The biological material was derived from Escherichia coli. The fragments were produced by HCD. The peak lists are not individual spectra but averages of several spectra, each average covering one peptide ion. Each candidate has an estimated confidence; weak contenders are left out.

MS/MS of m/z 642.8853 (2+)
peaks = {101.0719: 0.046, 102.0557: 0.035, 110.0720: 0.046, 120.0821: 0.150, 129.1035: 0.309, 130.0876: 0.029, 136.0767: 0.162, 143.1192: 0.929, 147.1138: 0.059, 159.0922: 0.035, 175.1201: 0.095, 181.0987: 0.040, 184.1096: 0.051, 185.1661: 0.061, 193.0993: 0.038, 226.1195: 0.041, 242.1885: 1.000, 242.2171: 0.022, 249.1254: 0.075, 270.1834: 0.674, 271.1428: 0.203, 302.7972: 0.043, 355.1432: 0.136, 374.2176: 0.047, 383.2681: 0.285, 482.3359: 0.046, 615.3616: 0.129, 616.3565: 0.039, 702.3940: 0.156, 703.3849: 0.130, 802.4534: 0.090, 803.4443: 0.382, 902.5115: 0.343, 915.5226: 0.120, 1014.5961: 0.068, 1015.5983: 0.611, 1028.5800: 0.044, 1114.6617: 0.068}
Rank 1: (+57.02)-IVIVTSGAIAAGR (high)
Formula: C56H101N17O17; Monoisotopic mass: 1283.7561 Da; Matched intensity: 70%; Backbone bonds with an ion: 8 of 12; Residues the ladder does not order: G7-I9, A10-G12
Fragment annotation:
ion	m/z
a1	143.12
y1	175.12
a2	242.19
b2	270.18
y4	374.22
b3	383.27
b4	482.34
y7	615.36
y7 iso1	616.36
y8	702.39
y9	803.44
y10	902.51
y11	1015.60
y12	1114.66